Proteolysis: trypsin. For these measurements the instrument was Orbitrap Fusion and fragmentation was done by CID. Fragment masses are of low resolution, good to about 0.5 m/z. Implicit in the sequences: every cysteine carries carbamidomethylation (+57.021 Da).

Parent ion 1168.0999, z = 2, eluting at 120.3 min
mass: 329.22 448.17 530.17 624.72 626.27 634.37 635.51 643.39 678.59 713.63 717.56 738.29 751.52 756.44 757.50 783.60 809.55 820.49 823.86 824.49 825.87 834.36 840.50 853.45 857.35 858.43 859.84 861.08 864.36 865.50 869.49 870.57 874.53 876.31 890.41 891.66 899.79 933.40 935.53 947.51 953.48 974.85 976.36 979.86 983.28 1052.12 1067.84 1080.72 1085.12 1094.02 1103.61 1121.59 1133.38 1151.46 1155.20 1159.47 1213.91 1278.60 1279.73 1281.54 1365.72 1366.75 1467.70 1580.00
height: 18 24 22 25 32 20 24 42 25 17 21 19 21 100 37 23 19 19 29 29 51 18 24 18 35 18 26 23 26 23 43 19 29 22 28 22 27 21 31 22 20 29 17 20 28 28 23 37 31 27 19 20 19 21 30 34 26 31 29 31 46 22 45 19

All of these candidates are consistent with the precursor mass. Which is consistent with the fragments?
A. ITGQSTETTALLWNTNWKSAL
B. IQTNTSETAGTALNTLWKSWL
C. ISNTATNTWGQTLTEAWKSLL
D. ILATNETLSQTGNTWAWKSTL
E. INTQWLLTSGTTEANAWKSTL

E.

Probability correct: 99%
Interpreted peaks: 329.22 is b3, 448.17 is y4, 626.27 is b5-NH3, 634.37 is y5, 643.39 is b5, 756.44 is b6, 757.50 is b6 isotope, 869.49 is b7, 870.57 is b7 isotope, 890.41 is y8, 953.48 is b8-NH3, 1052.12 is b19(2+), 1159.47 is prec-H2O(2+), 1278.60 is y12, 1279.73 is y12 isotope, 1365.72 is y13, 1366.75 is y13 isotope